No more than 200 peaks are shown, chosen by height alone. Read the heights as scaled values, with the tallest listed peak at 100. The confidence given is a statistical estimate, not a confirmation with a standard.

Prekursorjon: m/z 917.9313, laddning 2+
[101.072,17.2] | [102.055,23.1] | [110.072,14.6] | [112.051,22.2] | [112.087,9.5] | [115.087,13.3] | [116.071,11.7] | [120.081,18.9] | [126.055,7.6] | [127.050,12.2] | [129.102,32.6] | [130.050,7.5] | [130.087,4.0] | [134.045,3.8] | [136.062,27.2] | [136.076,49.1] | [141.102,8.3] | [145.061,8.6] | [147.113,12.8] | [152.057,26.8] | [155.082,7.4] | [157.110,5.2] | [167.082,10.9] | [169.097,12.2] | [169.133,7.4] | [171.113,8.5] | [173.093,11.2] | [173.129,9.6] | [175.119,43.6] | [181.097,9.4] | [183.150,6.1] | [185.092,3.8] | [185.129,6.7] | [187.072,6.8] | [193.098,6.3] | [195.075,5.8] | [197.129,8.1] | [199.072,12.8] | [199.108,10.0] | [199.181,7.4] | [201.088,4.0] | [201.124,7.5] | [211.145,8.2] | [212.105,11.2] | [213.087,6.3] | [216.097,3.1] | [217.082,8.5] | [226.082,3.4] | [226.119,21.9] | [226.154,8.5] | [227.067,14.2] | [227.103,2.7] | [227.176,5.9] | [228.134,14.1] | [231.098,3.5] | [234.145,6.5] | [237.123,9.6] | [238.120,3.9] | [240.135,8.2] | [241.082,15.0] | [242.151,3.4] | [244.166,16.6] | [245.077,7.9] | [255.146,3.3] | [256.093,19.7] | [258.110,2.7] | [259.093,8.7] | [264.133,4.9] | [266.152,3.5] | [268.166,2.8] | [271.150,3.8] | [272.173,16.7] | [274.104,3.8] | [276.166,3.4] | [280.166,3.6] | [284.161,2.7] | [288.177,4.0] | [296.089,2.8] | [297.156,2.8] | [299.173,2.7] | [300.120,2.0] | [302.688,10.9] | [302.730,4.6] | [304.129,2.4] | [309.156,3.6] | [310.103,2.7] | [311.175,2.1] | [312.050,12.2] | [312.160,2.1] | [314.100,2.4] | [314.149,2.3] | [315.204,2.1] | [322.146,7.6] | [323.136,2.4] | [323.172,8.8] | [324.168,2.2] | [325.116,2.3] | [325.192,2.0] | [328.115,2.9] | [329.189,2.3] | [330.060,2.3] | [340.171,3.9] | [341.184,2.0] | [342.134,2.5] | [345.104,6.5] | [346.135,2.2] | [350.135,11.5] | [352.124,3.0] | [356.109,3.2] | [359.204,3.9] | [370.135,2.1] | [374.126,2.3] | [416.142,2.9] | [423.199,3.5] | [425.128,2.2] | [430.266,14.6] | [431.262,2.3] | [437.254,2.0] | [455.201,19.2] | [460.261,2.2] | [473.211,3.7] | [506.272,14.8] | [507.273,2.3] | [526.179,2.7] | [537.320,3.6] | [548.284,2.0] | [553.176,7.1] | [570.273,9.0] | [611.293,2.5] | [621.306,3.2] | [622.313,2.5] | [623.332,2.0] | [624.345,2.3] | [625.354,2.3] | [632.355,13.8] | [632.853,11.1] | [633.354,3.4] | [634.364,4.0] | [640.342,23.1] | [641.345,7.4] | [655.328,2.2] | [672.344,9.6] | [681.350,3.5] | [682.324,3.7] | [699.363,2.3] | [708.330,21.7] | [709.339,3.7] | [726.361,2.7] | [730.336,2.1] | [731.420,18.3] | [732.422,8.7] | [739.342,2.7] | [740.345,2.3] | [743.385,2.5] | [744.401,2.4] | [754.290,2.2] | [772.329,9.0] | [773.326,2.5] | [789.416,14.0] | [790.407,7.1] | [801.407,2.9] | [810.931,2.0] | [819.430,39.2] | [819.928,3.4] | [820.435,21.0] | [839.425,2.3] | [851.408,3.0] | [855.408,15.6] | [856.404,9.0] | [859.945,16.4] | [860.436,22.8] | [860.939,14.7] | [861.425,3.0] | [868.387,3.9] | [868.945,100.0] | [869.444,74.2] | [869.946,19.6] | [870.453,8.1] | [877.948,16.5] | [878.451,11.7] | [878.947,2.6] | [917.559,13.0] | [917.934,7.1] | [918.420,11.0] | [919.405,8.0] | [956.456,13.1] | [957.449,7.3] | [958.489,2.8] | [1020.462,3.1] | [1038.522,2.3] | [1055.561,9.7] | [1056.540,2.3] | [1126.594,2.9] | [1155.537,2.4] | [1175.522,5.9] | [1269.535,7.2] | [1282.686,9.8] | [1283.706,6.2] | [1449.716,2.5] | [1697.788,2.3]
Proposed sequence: RNS[Phospho]DGVAPSKAPAQGSGR
Confidence in the match: highly likely, 90%
Modified residues: phosphorylation on S3
Monoisotopic mass: 1833.8483 Da
Precursor error: -0.1 ppm
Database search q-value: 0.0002
Source protein: Hyaluronan/mRNA-binding protein domain-containing protein (NCU00225, Q7RZY6)
Species: Neurospora crassa
Peak annotations: 175.12 (y1+); 672.34 (y7+); 743.39 (y8+); 1055.56 (y11+); 1126.59 (y12+); 1282.69 (y14+); 699.36 (y15++); 271.15 (b2+); 553.18 (b4+); 730.34 (b14++); 157.11 (y1-H2O+); 340.17 (b3-H3PO4+); 455.20 (b4-H3PO4+); 611.29 (b6-H3PO4+); 682.32 (b7-H3PO4+); 681.35 (b14-H3PO4++); 868.95 (precursor-H3PO4++); 917.93 (precursor++); 101.07 (Q immonium); 112.09 (R-NH3 immonium); 869.44 (precursor-H3PO4++ isotope); 869.95 (precursor-H3PO4++ 2nd isotope); 870.45 (precursor-H3PO4++ 3rd isotope)

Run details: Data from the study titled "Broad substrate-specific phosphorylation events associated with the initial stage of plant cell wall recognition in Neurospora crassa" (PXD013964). Taxonomy: Neurospora crassa. Sample details: strain: FGSC 2489; genotype: wild type; medium: Vogel's salts, pre-grown on 2% sucrose; treatment: D-galacturonic acid + L-rhamnose; dose: 1 mM each; time: 2 minute; extract: IMAC phosphopeptide enrichment. Peptides were produced with trypsin as the protease. Instrument | Q Exactive.